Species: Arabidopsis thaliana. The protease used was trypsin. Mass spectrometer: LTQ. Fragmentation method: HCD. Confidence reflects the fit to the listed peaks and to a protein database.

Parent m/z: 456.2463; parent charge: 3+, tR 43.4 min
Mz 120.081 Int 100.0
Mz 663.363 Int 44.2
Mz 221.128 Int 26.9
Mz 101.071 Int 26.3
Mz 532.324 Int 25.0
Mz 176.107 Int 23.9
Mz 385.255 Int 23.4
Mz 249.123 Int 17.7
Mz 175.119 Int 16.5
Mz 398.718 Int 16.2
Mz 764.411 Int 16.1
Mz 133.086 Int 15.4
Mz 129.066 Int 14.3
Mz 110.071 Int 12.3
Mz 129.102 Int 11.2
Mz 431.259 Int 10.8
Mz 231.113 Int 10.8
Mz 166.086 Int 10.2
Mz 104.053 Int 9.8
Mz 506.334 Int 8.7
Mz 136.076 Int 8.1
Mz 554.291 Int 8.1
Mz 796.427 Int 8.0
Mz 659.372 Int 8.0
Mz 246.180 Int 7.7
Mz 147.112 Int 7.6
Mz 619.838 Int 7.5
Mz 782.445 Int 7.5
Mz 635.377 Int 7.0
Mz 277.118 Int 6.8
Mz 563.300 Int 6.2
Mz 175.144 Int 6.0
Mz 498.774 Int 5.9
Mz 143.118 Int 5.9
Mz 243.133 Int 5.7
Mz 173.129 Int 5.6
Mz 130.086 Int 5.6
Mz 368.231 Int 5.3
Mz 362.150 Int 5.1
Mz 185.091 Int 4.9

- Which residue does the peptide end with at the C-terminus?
  That is arginine (R).

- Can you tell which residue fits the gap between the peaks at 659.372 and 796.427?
  Here the gap is 137.055, a match for histidine (H) with its residue mass of 137.059.

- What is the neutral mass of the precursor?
  1365.717 Da, found by subtracting 1.00728 from the m/z and multiplying the difference by 3.

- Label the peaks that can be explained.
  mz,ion
175.119,y1
659.372,y5
796.427,y6
398.718,y6^2+
498.774,y8^2+
563.300,y9^2+
619.838,y10^2+
129.066,b2
554.291,y9-H2O^2+
101.071,a2
110.071,imm H

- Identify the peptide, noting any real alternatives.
  GALETVHEILER [0.90]

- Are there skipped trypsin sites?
  Count: 0.

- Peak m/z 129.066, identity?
  The peak at m/z 129.066 is the ion b2, which here means the first 2 residues (GA), charge 1+.

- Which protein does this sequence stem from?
  ATP phosphoribosyltransferase 2, chloroplastic (HISN1B, Q8GSJ1), residues 292 to 303 (not unique: other genes encoding it, 3).